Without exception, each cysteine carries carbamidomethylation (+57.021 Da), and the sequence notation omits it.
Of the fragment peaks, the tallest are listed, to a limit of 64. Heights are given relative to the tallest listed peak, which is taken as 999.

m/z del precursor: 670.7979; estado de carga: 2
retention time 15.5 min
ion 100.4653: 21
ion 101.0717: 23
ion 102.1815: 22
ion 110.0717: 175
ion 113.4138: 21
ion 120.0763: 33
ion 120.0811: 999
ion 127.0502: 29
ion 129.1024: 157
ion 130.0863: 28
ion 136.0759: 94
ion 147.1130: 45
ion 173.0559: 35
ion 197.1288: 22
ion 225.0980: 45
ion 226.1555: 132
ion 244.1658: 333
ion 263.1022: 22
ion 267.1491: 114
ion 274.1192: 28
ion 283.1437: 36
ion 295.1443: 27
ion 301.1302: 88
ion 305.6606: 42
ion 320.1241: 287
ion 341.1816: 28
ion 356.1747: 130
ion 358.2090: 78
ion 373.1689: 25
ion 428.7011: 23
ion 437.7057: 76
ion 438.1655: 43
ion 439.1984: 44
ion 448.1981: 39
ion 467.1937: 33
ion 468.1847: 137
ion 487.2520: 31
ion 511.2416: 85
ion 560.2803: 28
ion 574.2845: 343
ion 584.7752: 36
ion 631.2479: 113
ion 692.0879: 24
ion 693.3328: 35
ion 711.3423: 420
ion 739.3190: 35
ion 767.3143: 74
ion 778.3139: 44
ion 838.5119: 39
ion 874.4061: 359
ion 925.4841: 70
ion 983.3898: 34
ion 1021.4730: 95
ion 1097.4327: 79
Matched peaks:
F immonium 120.08
y6 711.34
y7 874.41
y5 574.28
y2 244.17
b3 320.12
H immonium 110.07
y1-H2O 129.10
internal HSEN 468.18
y2-H2O 226.16
y6++ 356.17
internal FF-CO 267.15
y8 1021.47
Y immonium 136.08
internal YH 301.13
y8++ 511.24
b9 1097.43
y3 358.21
y7++ 437.71
b6 767.31
internal HS 225.10
y1 147.11
a4 439.20
internal FYH 448.20
y9++ 584.78
a6 739.32
y6-H2O 693.33
b2 173.06
b8 983.39
b4 467.19
y4 487.25
y1-NH3 130.09
y3-NH3 341.18
internal FF 295.14
y7-H2O++ 428.70
internal DF 263.10
Hits:
- GDFFYHSENPK, 0.99
Modifications: none
Formula: C62H81N15O19
Share of listed intensity explained: 88%
Bond coverage: 9 of 10
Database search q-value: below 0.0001
Protein match: Transmembrane protein 43 (Tmem43, Q9DBS1)
Location: 222-232
Neutral mass: 1339.581 Da
Order not fixed by the main ion series: G1-D2

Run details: Material from Mus musculus was analysed. Protein digestion was performed with trypsin. Fragmented by HCD.